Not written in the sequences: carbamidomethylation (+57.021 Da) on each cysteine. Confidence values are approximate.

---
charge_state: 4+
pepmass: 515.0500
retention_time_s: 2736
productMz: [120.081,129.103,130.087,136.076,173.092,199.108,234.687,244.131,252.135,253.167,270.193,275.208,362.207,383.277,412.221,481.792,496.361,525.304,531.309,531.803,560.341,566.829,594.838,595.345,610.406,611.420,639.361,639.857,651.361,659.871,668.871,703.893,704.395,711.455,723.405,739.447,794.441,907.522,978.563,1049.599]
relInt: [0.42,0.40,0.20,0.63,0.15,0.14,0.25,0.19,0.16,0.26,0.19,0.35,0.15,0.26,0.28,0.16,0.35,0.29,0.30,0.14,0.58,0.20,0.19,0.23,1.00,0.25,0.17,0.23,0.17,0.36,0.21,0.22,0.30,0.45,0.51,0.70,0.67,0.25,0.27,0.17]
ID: LRIINEPTAAAIAYGLDKK 0.99
Modified residues: none
Formula: C93H157N25O27
Mass error: +1.4 ppm
Matched intensity: 78%
Observed mass: 2056.171 Da
Order not fixed by the main ion series: L1-R2, P7-A9, G15-D17
Peak assignments:
- 129.103: y1-18
- 130.087: y1-17
- 136.076: immonium Y
- 173.092: internal-TA
- 199.108: internal-PT
- 244.131: internal-DK
- 253.167: b2-17
- 270.193: b2
- 275.208: y2
- 362.207: y6^2
- 383.277: b3
- 412.221: internal-PTAAA
- 496.361: b4
- 525.304: y10^2
- 531.309: b10-18^2
- 531.803: b10-17^2
- 560.341: y5
- 566.829: b11-18^2
- 610.406: b5
- 651.361: y13-17^2
- 659.871: y13^2
- 711.455: a6
- 723.405: y6
- 739.447: b6
- 794.441: y7
- 907.522: y8
- 978.563: y9
- 1049.599: y10

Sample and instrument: The material is from Homo sapiens. Fragmentation mode: HCD.